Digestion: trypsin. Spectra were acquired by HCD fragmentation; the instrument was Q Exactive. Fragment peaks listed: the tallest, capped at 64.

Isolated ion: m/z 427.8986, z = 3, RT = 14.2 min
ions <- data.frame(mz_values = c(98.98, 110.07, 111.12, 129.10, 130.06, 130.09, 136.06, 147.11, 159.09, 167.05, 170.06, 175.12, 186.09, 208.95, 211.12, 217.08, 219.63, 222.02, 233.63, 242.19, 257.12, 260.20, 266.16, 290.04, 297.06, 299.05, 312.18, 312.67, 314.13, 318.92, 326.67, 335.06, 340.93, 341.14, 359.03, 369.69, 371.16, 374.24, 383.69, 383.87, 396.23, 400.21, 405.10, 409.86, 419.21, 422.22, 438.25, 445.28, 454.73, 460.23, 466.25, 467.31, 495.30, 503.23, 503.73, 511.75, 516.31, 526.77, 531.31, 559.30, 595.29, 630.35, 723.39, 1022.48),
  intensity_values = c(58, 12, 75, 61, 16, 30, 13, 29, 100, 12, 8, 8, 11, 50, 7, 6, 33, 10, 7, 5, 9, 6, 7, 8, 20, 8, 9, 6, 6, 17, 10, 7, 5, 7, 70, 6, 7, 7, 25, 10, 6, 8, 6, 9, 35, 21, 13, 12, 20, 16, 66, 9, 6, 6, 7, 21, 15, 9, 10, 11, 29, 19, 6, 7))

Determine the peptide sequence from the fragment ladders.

Taking the precursor at m/z 427.8986 with its charge of 3+, we get a neutral mass of 1280.674 Da.

Reading the y ions from the C-terminus, with water plus a proton (19.018) as the start:
y1 147.11: +128.09 = K
y2 260.20: +113.09 = L/I
y3 374.24: +114.04 = N
y4 445.28: +71.04 = A
y5 516.31: +71.03 = A
y6 630.35: +114.04 = N
MH+ minus the last y ion: 651.33 = an unread stretch

b ions read from the N-terminal end; the starting point is a proton (1.007):
b 466.25: +465.24 = an unread stretch
b 1022.48: +556.23 = an unread stretch
Remainder from the last b ion to MH+ minus water: 241.19 = tentatively K + L/I, order unknown

From b 466.25, y 630.35 and the neutral mass: 186.09 = W

Combined: <465.24>WNAANLK. These steps give only the mass of each gap. Read L as L or I.

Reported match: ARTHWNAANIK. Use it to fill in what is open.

The gap of 465.24 is ARTH, calculated 465.245.
The whole peptide comes to 1280.674 Da, against 1280.674 measured.

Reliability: 99%
Annotation: immonium H = 110.07; y1-H2O = 129.10; y1-NH3 = 130.09; y1 = 147.11; immonium W = 159.09; int. NA = 186.09; b2-NH3 = 211.12; b4^2 = 233.63; y2-H2O = 242.19; int. NAA = 257.12; y2 = 260.20; b5^2 = 326.67; int. NAAN = 371.16; y3 = 374.24; b6^2 = 383.69; y7-NH3^2 = 400.21; b7^2 = 419.21; precursor-NH3^3 = 422.22; a4 = 438.25; y4 = 445.28; b8^2 = 454.73; b4 = 466.25; b9-NH3^2 = 503.23; b9-NH3^2 M+1 = 503.73; b9^2 = 511.75; y5 = 516.31; y6 = 630.35; b9 = 1022.48